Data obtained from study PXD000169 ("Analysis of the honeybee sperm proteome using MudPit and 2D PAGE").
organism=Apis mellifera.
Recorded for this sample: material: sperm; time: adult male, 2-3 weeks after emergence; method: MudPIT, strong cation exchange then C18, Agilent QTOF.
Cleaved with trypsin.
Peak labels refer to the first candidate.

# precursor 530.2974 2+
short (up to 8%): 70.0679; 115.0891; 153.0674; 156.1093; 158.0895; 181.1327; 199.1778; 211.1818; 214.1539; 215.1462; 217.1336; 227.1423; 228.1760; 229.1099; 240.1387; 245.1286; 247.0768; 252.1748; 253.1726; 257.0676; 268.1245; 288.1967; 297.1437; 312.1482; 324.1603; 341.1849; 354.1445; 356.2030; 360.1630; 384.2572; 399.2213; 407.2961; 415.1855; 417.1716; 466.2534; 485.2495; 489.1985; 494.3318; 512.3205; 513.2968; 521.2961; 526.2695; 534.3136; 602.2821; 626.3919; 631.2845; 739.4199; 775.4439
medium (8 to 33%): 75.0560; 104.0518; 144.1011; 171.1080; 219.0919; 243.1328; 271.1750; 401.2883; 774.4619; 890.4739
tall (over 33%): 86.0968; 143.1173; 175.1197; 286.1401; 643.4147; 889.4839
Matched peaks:
y(1)	175.1197
y(3)	401.2883
y(5)	643.4147
y(6)	774.4619
y(7)	889.4839
b(3)	286.1401
y(1)-NH3	158.0895
y(2)-NH3	271.1750
y(3)-NH3	384.2572
y(4)-H2O	512.3205
y(4)-NH3	513.2968
y(5)-NH3	626.3919
b(3)-H2O	268.1245
a(2)	143.1173
prec-H2O(2+)	521.2961
internal MI-CO	217.1336
internal IE	243.1328
internal MI	245.1286
internal DM	247.0768
internal IDM	360.1630
internal DMIE	489.1985
immonium L/I	86.0968
immonium M	104.0518
y(7) M+1	890.4739
Shortlist: {"GIDMIELLR": 0.99}
Chemical formula: C46H82N12O14S; Precursor mass error: +0.8 ppm; Share of listed intensity explained: 74%; Cleavages seen: 5 of 8; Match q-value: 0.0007; Source protein: Fructose-bisphosphate aldolase (LOC725455, A0A7M7MTN4); Residues: 108-116; Taxon: Apis mellifera; Neutral mass: 1058.580 Da; Cleavage: one end was not made by the enzyme; Order not shown by the fragments: G1-I2, I5-E6